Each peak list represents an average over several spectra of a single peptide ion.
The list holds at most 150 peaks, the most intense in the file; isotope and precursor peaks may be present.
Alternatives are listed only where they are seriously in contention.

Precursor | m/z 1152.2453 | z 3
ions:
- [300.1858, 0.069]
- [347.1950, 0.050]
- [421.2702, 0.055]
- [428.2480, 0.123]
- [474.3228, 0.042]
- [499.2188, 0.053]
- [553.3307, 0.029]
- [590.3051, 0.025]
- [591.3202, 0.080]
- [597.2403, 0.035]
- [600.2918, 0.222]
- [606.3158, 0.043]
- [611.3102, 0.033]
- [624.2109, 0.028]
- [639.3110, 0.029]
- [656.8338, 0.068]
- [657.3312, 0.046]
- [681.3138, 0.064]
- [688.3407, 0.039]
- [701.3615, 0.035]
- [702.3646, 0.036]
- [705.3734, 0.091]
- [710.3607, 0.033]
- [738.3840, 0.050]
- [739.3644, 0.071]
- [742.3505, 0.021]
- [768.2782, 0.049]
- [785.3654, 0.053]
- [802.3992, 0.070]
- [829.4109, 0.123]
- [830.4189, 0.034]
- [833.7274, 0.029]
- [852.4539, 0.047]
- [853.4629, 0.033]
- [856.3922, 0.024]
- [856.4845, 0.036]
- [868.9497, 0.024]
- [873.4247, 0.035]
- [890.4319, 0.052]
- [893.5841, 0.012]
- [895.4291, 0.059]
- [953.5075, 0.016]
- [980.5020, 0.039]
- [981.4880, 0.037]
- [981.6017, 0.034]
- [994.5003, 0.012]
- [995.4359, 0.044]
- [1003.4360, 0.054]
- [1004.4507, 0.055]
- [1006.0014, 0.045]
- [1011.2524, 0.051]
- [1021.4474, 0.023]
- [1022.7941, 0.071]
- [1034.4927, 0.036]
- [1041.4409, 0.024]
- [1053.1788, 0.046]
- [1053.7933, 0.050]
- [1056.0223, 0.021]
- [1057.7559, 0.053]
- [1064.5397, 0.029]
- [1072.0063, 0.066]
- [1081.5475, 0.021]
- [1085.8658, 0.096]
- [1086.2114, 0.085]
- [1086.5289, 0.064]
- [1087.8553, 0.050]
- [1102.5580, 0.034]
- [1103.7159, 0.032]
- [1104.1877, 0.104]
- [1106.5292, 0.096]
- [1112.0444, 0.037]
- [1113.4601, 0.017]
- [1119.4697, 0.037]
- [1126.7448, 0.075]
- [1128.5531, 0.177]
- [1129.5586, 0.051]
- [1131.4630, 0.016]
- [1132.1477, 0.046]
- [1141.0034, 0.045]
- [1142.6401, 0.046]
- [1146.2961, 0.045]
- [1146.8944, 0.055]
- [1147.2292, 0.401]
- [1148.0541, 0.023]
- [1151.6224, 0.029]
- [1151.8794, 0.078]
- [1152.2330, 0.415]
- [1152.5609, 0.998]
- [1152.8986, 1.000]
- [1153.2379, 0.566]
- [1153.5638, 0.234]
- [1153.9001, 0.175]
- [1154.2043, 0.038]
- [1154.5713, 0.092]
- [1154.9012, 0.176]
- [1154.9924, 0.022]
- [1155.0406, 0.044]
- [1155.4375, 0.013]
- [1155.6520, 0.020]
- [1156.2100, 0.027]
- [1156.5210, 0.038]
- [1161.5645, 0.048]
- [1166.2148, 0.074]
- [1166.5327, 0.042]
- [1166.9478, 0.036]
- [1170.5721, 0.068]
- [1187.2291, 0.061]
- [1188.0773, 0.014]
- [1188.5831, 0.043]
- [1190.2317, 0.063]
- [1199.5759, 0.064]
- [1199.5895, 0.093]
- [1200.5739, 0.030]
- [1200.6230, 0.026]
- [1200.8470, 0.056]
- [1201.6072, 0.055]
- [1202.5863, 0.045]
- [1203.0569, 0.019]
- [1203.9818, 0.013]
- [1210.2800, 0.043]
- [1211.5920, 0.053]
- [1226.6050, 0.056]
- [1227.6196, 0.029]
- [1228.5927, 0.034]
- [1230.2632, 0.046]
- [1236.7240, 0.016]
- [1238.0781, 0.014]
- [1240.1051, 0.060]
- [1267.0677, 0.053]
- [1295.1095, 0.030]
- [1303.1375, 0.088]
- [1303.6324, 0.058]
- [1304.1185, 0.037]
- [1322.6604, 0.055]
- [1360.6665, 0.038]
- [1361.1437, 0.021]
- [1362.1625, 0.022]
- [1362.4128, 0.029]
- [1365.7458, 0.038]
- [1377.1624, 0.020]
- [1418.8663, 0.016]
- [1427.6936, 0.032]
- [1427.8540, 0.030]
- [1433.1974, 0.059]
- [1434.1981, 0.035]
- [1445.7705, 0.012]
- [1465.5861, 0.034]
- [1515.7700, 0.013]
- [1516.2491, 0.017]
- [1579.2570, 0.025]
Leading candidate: TVVQYFLETYGFNIQHTTLPC[+57.0215]LQVGNQQR
Est. probability: 90%
Mods: carbamidomethylation on C21 | Monoisotopic mass: 3453.7140 Da | Intensity explained: 42% | Cleavages seen: 12 of 28
Ions assigned:
  300.19 b3
  428.25 b4
  591.32 b5
  600.29 y10++
  656.83 y11++
  657.33 y11++ isotope
  701.36 y6
  738.38 b6
  829.41 y7
  830.42 y7 isotope
  890.43 y15++
  980.50 b8
  1064.54 b9-NH3
  1072.01 b18++
  1081.55 b9
  1102.56 y9
  1128.55 b19++
  1152.23 parent+++
  1152.56 parent+++ isotope
  1152.90 parent+++ 2nd isotope
  1153.24 parent+++ 3rd isotope
  1199.59 y10
  1200.57 y10 isotope
  1226.61 b10-H2O
  1227.62 b10-H2O isotope
  1238.08 y21++

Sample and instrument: Biological source: Zea mays. The method of fragmentation was CID.